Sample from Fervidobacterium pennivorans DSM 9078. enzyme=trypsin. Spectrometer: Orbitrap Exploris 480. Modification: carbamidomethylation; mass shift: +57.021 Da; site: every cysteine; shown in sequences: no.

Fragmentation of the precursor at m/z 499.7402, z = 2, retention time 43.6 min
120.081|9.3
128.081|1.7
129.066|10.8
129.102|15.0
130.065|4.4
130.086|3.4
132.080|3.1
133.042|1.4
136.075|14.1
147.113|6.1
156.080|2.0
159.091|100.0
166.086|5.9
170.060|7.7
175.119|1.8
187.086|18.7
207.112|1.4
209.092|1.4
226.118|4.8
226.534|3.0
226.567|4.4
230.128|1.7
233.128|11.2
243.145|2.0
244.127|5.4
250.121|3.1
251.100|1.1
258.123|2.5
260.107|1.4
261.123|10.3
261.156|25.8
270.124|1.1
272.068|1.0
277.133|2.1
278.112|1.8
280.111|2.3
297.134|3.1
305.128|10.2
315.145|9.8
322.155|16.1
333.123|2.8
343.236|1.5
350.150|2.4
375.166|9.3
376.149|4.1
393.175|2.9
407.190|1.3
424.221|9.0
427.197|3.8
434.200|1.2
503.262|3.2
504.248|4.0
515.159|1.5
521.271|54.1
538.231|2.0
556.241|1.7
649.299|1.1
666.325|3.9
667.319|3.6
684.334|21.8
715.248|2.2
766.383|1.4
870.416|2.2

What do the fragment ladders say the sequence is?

A precursor at m/z 499.7402 with charge 2+ means a neutral mass of 997.466 Da.

y ladder as read from the C-terminus, with water plus a proton (19.018) as the base:
y1 147.113: +128.095 = K
y2 261.156: +114.043 = N
y3 424.221: +163.065 = Y
y4 521.271: +97.050 = P
y5 684.334: +163.063 = Y
y6 870.416: +186.082 = W
From the last y ion to the intact peptide (MH+): 128.06 = perhaps Q, or A + G (order unknown)

From the N-terminus, the b series, with one proton (1.007) as its origin:
b(n) 129.066: +128.059 = perhaps Q, or A + G (order unknown)
b(n) 315.145: +186.079 = W

From these steps alone: <128.059>WYPYNK.

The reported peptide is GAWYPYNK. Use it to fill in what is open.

128.059 = GA (calculated 128.059)
Peptide mass: 997.466 Da (calculated).

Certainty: 99%
Fragment ions:
immonium W 159.09
y(4) 521.27
y(2) 261.16
y(5) 684.33
int. WY-CO 322.16
y(1)-H2O 129.10
immonium Y 136.08
int. YP-CO 233.13
b(2) 129.07
int. YP 261.12
b(3) 315.15
int. PYN 375.17
y(3) 424.22
y(1) 147.11
y(2)-NH3 244.13
y(4)-NH3 504.25
y(6)-NH3^2+ 427.20
y(1)-NH3 130.09
y(4)-H2O 503.26
int. YN-CO 250.12
b(3)-H2O 297.13
int. AW 258.12
int. WY 350.15
y(6) 870.42
y(2)-H2O 243.15
int. YPYN 538.23
int. YN 278.11
int. AW-CO 230.13
y(3)-NH3 407.19